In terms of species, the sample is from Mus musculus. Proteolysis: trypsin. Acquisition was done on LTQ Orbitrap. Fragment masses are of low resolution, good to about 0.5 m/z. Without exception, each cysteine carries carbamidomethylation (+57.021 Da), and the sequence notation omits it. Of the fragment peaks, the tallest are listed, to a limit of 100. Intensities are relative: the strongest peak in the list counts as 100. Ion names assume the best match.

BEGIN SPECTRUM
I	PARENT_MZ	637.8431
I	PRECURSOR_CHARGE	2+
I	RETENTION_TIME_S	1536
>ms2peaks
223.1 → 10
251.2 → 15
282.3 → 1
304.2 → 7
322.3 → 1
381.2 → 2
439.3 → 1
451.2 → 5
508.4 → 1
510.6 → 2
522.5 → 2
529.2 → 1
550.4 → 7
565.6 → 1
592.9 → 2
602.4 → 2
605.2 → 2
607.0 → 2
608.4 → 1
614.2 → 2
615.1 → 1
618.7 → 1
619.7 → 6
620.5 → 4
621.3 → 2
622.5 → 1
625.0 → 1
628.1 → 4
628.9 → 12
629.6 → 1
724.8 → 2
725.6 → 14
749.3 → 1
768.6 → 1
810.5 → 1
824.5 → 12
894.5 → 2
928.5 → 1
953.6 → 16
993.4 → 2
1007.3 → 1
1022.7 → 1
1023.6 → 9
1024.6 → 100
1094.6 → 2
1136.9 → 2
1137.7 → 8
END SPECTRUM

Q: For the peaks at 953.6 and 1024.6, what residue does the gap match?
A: The gap amounts to 71.0; the matching residue is alanine (A) at residue mass 71.0.

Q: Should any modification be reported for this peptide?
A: Yes; a heavy SILAC label on R11.

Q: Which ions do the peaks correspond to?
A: 725.6 -> y6, 824.5 -> y7, 953.6 -> y8, 1024.6 -> y9, 1137.7 -> y10, 251.2 -> b2, 451.2 -> b4, 550.4 -> b5, 894.5 -> b8, 993.4 -> b9, 1094.6 -> b10, 304.2 -> b3-H2O, 223.1 -> a2, 628.9 -> precursor-H2O²⁺

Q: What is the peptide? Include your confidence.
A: HIAEVSQEVTR[+6.0201]
Reliability: 0.99

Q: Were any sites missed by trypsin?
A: Missed sites: 0.

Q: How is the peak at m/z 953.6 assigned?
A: The peak at m/z 953.6 belongs to y8, i.e. the last 8 residues (EVSQEVTR), charge 1+.